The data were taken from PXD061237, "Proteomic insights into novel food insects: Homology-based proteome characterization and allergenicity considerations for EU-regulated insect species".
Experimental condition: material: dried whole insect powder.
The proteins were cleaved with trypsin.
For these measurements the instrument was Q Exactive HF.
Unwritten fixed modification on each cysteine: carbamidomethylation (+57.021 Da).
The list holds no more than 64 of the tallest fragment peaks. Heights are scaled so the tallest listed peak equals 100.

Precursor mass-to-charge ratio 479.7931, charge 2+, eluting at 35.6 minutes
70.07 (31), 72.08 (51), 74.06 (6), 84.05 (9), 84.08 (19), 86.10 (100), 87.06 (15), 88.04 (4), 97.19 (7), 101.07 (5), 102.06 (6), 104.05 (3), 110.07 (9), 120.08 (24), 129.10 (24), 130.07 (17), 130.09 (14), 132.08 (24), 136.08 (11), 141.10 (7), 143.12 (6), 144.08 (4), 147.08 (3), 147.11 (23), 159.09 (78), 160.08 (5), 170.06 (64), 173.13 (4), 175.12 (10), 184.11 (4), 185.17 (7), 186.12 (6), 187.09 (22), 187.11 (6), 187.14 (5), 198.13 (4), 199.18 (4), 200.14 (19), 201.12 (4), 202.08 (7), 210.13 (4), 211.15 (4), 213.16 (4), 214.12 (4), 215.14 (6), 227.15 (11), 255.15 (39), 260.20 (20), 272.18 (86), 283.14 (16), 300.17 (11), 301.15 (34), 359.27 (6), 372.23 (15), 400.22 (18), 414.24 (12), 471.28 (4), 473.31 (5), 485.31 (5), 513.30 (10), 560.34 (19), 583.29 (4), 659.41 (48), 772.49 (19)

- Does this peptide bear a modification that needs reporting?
  Nope.

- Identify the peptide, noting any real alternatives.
  WIVSNVLK (confidence 99%)

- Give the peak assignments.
  72.08 is imm(V) | 84.08 is imm(K-NH3) | 86.10 is imm(L/I) | 87.06 is imm(N) | 129.10 is y1-H2O | 130.09 is y1-NH3 | 147.11 is y1 | 159.09 is imm(W) | 185.17 is int IV-CO | 186.12 is int NV-CO | 187.11 is int VS | 202.08 is int SN | 213.16 is int IV | 214.12 is int NV | 260.20 is y2 | 272.18 is a2 | 283.14 is int VSN-H2O | 300.17 is b2 | 301.15 is int VSN | 359.27 is y3 | 400.22 is int VSNV | 414.24 is int IVSN | 471.28 is prec-NH3 2+ | 473.31 is y4 | 560.34 is y5 | 583.29 is b5-NH3 | 659.41 is y6 | 772.49 is y7